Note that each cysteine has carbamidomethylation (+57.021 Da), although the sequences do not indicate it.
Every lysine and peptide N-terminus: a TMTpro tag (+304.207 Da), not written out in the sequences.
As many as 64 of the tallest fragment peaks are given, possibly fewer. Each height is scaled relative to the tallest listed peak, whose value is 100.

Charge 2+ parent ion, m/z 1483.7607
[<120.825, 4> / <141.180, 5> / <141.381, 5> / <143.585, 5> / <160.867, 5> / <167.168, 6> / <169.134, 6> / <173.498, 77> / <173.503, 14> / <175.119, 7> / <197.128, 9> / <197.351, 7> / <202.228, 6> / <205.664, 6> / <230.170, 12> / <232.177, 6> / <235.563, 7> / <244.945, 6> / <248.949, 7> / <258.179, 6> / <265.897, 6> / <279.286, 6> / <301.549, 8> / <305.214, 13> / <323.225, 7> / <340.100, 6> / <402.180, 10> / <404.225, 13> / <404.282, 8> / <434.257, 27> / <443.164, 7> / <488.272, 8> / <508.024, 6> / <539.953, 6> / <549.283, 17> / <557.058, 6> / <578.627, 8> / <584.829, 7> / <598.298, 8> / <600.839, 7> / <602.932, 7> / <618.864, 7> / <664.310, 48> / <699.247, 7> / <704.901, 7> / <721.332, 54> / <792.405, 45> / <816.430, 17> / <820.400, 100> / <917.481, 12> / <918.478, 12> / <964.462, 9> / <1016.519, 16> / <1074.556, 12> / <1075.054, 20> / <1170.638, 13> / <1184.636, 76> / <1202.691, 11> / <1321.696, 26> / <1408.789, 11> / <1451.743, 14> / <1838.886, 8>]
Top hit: EDDGVPVICQVEHPAVTGNLQTQR (strong, 90%)
Mods: only the fixed ones | Chemical formula: C119[13C]7H205N35[15N]2O43S | Error: +6.1 ppm | Matched intensity: 56% | Backbone bonds with an ion: 12 of 23 | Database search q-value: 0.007 | Species: Rattus norvegicus | Neutral mass: 2965.507 Da | Stretches of unproven order: P6-V7, I8-E12, P14-V16, G18-Q21, T22-Q23
Peak identities:
int VP-CO: 169.134
y1: 175.119
int VP: 197.128
intact tag: 305.214
int ICQ: 402.180
y3: 404.225
b1: 434.257
b2: 549.283
int PVICQ: 598.298
b3: 664.310
b4: 721.332
a5: 792.405
y7: 816.430
b5: 820.400
y8: 917.481
y8 M+1: 918.478
b7: 1016.519
y11: 1184.636
y12: 1321.696

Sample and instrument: The sample was sourced from Rattus norvegicus. Sample details: material: whole brain. Digested with trypsin. MS instrument: Orbitrap Fusion | fragmentation: HCD.